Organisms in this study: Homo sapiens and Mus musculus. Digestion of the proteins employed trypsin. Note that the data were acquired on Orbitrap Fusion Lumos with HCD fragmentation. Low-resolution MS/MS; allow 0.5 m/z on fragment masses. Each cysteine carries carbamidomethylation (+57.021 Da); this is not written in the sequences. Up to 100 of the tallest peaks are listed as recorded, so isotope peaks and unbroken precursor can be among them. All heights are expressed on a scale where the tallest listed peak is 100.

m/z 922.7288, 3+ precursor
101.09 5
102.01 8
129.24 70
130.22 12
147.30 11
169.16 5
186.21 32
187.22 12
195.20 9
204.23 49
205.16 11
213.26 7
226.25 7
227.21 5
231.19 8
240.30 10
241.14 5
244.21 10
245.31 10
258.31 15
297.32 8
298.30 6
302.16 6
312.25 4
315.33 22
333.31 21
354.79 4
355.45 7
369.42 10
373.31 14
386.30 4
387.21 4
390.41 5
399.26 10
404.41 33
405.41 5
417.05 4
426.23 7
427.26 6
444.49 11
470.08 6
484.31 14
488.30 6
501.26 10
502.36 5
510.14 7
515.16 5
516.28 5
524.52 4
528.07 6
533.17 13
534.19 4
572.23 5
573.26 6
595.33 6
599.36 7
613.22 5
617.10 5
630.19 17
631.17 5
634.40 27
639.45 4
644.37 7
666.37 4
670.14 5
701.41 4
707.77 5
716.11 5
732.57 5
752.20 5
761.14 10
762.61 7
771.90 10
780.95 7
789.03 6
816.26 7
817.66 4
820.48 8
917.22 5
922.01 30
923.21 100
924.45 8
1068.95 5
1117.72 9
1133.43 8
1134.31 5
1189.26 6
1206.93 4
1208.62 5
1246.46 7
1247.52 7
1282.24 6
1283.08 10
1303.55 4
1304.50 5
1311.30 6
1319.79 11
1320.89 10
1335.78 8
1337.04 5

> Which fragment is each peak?
y1 +K 147.30
y2 +G 204.23
y3 +E 333.31
y4 +A 404.41
y5 +E 533.17
y6 +T 634.40
y8 +GE 820.48
y12 1335.78
y13^2 +K 732.57
y14^2 +G 761.14
y20^2 1068.95
y21^2 +E 1133.43
y24^2 +DEQ 1319.79
b2 +KD 244.21
b3 +E 373.31
b4 +Q 501.26
b5 +E 630.19
b11 1246.46
b12 +G 1303.55
b14^2 +KE 780.95
b23^2 1282.24
y1-H2O 129.24
y2-H2O 186.21
y4-H2O 386.30
y5-NH3 516.28
b2-H2O 226.25
b4-NH3 484.31
b14-H2O^2 771.90
b22-H2O^2 1208.62
a1 101.09
b20^2 or b10 1117.72
y4 M+1 405.41
y5 M+1 534.19
b5 M+1 631.17
b11 M+1 1247.52

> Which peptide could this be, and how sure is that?
* KDEQEGETEAEGKEEQEGETEAEGK 99%

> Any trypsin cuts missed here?
Missed sites: 2, after K1 and K13.

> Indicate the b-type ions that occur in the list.
b2, b3, b4, b5, b11, b12, b14 and b23.